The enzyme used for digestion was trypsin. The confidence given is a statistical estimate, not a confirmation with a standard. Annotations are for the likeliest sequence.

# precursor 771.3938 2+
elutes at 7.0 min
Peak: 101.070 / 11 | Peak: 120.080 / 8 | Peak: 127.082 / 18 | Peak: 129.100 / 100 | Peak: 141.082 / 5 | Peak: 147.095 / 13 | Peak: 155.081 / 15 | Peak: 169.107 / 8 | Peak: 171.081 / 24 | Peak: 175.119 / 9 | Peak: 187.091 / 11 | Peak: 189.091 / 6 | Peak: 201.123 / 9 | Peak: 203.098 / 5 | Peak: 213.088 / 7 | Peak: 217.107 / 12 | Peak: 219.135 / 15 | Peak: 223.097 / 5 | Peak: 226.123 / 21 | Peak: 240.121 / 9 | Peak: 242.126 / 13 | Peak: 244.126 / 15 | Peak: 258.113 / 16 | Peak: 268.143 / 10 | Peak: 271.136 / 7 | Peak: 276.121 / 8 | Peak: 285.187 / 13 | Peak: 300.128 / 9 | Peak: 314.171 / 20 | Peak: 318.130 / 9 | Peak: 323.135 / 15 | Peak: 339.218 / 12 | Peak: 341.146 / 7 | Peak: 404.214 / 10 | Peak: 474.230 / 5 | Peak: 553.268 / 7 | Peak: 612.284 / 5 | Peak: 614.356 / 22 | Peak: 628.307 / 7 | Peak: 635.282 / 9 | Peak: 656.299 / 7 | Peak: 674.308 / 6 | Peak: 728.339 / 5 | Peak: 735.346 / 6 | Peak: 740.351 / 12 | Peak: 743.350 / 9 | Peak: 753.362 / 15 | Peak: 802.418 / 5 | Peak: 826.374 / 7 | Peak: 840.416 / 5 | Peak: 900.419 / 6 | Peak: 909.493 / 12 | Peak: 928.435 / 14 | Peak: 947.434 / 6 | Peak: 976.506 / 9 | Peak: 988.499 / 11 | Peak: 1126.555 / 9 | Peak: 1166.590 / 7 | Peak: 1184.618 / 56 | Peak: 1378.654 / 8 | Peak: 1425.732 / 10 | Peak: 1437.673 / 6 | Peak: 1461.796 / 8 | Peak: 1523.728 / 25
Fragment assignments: 276.121: y2 +QE, 404.214: y3 +K, 614.356: y5 +PL, 802.418: y7 +ST, 988.499: y9 +AD, 1184.618: y11 +PV, 740.351: b7, 928.435: b9 +ST, 258.113: y2-H2O, 900.419: y8-NH3, 1166.590: y11-H2O, 341.146: b3-NH3, 101.070: imm(Q)
Peptide call: DNKPVADSTPLKQE [0.90]
Modified residues: none
Elemental formula: C65H108N18O25
Calculated mass: 1540.7733 Da
Precursor error: -0.2 ppm
Matched intensity: 23%
Bond coverage: 6 of 13
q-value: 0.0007
Neutral mass: 1540.773 Da
Cleavage: one end was not made by the enzyme
Order not shown by the fragments: D1-K3, P4-V5, A6-D7, S8-T9, P10-L11, Q13-E14